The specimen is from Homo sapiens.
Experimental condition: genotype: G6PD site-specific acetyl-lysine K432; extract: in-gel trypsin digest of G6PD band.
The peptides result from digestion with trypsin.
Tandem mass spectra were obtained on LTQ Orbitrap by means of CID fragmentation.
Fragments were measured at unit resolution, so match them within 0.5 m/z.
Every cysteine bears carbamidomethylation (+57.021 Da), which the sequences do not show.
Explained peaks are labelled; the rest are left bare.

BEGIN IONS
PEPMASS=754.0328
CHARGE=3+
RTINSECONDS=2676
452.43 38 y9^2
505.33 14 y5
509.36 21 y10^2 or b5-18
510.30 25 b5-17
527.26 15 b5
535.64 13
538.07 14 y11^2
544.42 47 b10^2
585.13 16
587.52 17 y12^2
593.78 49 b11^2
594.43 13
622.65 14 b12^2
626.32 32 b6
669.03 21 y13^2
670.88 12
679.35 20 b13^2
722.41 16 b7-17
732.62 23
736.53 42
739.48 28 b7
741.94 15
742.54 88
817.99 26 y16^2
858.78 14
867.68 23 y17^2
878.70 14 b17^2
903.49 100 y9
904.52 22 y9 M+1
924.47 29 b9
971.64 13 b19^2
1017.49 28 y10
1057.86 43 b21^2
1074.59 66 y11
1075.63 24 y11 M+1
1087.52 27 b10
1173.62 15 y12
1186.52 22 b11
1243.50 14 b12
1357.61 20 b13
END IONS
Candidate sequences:
1) QANNVVLGQYVGNPDGEGEATK	0.90
Mods: none
Monoisotopic mass: 2259.0768 Da
Precursor mass error: -0.1 ppm
Explained intensity: 78%
Source protein: Glucose-6-phosphate 1-dehydrogenase (G6PD, P11413)
Protein positions: 299-320
Organism: Homo sapiens
Residues the ladder does not order: Q1-V5, G8-Q9, P14-E17, G18-E19, A20-T21